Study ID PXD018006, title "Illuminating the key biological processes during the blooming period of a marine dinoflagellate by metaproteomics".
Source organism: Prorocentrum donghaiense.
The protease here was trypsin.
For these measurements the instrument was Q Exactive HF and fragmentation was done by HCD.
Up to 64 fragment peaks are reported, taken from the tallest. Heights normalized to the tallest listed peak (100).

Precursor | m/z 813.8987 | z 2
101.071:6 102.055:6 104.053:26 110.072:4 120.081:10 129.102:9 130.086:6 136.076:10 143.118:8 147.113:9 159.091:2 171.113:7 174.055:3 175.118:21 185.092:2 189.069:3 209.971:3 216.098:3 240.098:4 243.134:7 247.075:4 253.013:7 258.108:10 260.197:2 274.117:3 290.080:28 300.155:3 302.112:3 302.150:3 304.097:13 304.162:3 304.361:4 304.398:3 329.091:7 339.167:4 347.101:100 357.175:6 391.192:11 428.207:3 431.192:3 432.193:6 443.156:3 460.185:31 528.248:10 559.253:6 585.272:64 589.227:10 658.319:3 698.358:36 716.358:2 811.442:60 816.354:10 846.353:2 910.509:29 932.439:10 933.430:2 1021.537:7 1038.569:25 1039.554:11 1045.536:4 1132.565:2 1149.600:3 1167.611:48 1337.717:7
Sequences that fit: {"(carb)-DMGIEQVLIGHSER": "probable"}
Modified residues: carbamylation on the N-terminus
Theoretical neutral mass: 1625.7832 Da
Precursor error: -0.2 ppm
Share of listed intensity explained: 81%
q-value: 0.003
Neutral mass: 1625.783 Da
Residues the ladder does not order: D1-M2
Fragment matches: imm(Q) = 101.071, imm(E) = 102.055, imm(M) = 104.053, imm(H) = 110.072, int(GI-28) = 143.118, int(GI) = 171.113, y1 = 175.118, int(MG) = 189.069, int(EQ-18) = 240.098, int(IE) = 243.134, int(EQ) = 258.108, b2 = 290.080, int(GIE) = 300.155, int(MGI) = 302.150, y2 = 304.162, b3-18 = 329.091, int(EQV-18) = 339.167, b3 = 347.101, int(EQV) = 357.175, y3 = 391.192, int(MGIE) = 431.192, a4 = 432.193, b4 = 460.185, y4 = 528.248, y5 = 585.272, b5 = 589.227, y6 = 698.358, y7 = 811.442, b7 = 816.354, y8 = 910.509, y9-17 = 1021.537, y9 = 1038.569, y10-18 = 1149.600, y10 = 1167.611, y12 = 1337.717